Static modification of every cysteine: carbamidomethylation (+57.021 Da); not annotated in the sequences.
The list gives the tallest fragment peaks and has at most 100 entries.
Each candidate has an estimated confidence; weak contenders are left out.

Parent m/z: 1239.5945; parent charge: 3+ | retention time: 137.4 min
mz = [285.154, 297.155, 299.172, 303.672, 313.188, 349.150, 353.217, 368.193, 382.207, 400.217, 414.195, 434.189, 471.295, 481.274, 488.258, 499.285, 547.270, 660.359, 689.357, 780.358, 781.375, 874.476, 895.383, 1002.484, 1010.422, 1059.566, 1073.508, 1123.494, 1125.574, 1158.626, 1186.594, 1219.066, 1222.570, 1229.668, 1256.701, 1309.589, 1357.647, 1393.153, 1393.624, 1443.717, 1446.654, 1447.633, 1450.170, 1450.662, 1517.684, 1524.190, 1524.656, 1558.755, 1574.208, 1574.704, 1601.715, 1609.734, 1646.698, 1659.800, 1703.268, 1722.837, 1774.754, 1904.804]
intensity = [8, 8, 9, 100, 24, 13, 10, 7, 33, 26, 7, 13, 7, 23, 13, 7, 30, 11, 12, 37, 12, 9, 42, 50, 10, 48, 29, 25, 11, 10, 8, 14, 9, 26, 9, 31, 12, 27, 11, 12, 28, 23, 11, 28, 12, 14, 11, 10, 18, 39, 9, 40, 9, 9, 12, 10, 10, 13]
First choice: ALQSVATFDAYIYEKLEQEAHSVLDDYENQAR
Estimated confidence: almost certain, 99%
Modifications: none
Formula: C164H246N42O57
Calculated mass: 3715.7642 Da
Precursor error: -0.7 ppm
Explained intensity: 44%
Backbone bonds with an ion: 17 of 31
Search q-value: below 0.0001
Residues whose order the peaks leave open: A1-Q3, T7-F8, D9-I12, E14-E17, Q18-E19, Y27-E28, N29-R32
Ions assigned:
- b3+, 313.188
- b4-H2O+, 382.207
- b4+, 400.217
- b5-H2O+, 481.274
- y4+, 488.258
- b5+, 499.285
- y6+, 780.358
- y7+, 895.383
- y8+, 1010.422
- y9+, 1123.494
- y20++, 1219.066
- y10+, 1222.570
- y11+, 1309.589
- b13+, 1443.717
- y12+, 1446.654
- y24++, 1450.170
- y24++ isotope, 1450.662
- y13+, 1517.684
- y26++, 1574.208
- y26++ isotope, 1574.704
- y27++, 1609.734
- y15+, 1774.754

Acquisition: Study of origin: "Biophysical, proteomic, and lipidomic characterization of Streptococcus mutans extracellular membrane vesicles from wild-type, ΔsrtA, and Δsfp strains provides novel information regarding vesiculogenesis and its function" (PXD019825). Taxon: Streptococcus mutans serotype C. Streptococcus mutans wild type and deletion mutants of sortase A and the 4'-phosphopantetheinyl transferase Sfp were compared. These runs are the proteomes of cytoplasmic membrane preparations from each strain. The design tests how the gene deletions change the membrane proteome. Recorded for this sample: material: cytoplasmic membrane; medium: Terleckyj defined medium; genotype: wild type. Protein cleavage by trypsin. Instrument = Q Exactive HF.